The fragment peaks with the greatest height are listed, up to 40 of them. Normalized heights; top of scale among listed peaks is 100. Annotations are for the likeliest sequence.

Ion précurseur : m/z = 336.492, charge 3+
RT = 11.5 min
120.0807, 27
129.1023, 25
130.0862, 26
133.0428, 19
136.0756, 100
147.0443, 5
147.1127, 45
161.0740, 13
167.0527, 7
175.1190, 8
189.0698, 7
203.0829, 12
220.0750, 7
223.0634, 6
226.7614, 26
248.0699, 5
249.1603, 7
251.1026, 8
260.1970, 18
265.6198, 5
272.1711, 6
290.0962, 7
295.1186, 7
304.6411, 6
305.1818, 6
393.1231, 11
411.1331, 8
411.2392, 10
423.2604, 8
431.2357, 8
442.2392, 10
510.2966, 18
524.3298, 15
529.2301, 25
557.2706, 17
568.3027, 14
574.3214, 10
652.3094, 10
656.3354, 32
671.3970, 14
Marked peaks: 129.1023 [y1-H2O]; 130.0862 [y1-NH3]; 136.0756 [immonium Y]; 147.1127 [y1]; 203.0829 [b2-H2O]; 305.1818 [y3]; 442.2392 [y4]; 557.2706 [y5]; 656.3354 [y6]
Best match: YGMVDHGTK (prob. 0.99)
Formula: C43H66N12O14S; Backbone bonds with an ion: 5 of 8; Termini: one end was not made by the enzyme

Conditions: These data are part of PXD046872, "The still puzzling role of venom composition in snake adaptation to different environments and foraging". Pooled venom per species (30 µg) reduced, alkylated, FASP trypsin digestion, StageTip C18 desalting; 100 ng injected in triplicate on PepMap Neo C18 nanoLC, Orbitrap Exploris 480, positive DDA top-20 HCD. Sample details: material: venom (pooled per species); extract: in-solution tryptic digest (FASP); setting: wild-caught, Amazon rainforest. Digestion was done with trypsin. Instrument for these spectra: Orbitrap Exploris 480.